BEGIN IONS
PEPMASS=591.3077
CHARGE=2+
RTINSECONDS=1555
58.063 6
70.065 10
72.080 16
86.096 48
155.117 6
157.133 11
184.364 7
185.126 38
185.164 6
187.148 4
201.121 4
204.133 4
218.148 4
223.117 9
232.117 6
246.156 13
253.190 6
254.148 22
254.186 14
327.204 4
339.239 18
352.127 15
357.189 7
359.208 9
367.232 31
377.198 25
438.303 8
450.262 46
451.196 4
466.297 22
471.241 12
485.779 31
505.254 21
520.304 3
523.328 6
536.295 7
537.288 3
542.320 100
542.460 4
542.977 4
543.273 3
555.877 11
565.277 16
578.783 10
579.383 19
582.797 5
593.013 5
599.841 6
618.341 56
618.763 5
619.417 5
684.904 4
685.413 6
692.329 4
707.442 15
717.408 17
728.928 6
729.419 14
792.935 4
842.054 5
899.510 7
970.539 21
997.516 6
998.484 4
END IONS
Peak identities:
- y2 +AR, 246.16
- y3 +M, 377.20
- y4 +Q, 505.25
- y5 +I, 618.34
- y6 +V, 717.41
- y6^2+, 359.21
- b2 +LA, 185.13
- b3 +S[Phospho], 352.13
- y8-H3PO4, 899.51
- y8-H3PO4^2+, 450.26
- y9-H3PO4^2+, 485.78
- b3-H3PO4, 254.15
- b4-H3PO4, 367.23
- b5-H3PO4, 466.30
- b6-H3PO4, 579.38
- b7-H3PO4, 707.44
- a2, 157.13
- parent-H3PO4^2+, 542.32
- parent-NH3^2+, 582.80
- internal AS[Phospho]LV, 451.20
- immonium V, 72.08
- immonium L/I, 86.10
Leading candidate: LAS[Phospho]LVIQMAR
Confidence: confident, 99%
Runners-up: -
Monoisotopic mass: 1180.6039 Da; Bonds covered: 7 of 9; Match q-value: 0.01; Species: Equus caballus; Neutral mass: 1180.601 Da

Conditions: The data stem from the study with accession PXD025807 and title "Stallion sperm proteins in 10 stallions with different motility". The analysed material came from Equus caballus. The sample was digested using trypsin. The method of fragmentation was CID.